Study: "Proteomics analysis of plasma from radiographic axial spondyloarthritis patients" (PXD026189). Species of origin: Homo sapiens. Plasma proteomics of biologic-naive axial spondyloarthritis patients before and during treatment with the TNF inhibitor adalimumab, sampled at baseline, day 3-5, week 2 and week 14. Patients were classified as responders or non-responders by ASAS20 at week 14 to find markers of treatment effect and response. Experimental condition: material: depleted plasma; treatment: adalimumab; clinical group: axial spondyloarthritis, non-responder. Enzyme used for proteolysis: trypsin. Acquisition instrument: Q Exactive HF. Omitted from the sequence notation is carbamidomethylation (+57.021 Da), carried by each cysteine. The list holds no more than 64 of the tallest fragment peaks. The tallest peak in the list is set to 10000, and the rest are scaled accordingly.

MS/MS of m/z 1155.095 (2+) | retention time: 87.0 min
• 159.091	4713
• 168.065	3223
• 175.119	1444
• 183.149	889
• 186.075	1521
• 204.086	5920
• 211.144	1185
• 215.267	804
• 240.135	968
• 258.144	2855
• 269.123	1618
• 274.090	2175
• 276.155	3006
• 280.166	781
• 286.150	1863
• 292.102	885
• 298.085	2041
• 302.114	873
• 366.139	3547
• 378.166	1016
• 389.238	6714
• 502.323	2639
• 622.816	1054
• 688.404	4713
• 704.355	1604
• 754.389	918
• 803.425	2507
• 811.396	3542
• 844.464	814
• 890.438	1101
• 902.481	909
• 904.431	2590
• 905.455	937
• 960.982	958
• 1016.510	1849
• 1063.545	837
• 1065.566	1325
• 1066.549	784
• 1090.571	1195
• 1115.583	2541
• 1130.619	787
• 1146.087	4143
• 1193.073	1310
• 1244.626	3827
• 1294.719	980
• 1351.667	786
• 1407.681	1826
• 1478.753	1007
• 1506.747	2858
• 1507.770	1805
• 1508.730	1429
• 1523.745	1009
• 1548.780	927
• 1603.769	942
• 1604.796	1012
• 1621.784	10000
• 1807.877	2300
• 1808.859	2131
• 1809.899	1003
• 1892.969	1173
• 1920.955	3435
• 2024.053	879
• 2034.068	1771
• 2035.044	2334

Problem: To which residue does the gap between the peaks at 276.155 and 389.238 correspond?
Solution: For a gap of 113.083, the match is leucine or isoleucine (L/I), with residue mass 113.084.

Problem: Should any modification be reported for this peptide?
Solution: The answer is no.

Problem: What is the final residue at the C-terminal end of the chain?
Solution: Lysine, written K.

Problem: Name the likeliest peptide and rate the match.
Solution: ERPGVYTNVVEYVDWILEK
Confidence: very high, 99%

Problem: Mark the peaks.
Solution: 1621.784 is b14 | 389.238 is y3 | 159.091 is Imm-W | 688.404 is y5 | 1146.087 is p-H2O++ | 1244.626 is b11 | 811.396 is b14++ | 1920.955 is b16 | 276.155 is y2 | 1506.747 is b13 | 258.144 is y2-H2O | 502.323 is y4 | 904.431 is b15++ | 1115.583 is b10 | 803.425 is y6 | 1807.877 is b15 | 286.150 is b2 | 1016.510 is b9 | 1407.681 is b12 | 2034.068 is b17 | 269.123 is b2-NH3 | 704.355 is b12++ | 1065.566 is y8 | 1090.571 is y18++ | 622.816 is b11++ | 378.166 is internal-YVD | 1478.753 is a13 | 960.982 is b16++ | 1603.769 is b14-H2O | 902.481 is y7 | 2024.053 is y17 | 302.114 is internal-DW

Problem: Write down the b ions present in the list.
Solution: b2, b9, b10, b11, b12, b13, b14, b15, b16 and b17.

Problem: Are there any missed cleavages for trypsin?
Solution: Count: 0.

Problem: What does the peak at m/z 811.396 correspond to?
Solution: mz=811.396; ion=b14++; description=the first 14 residues (ERPGVYTNVVEYVD), charge 2+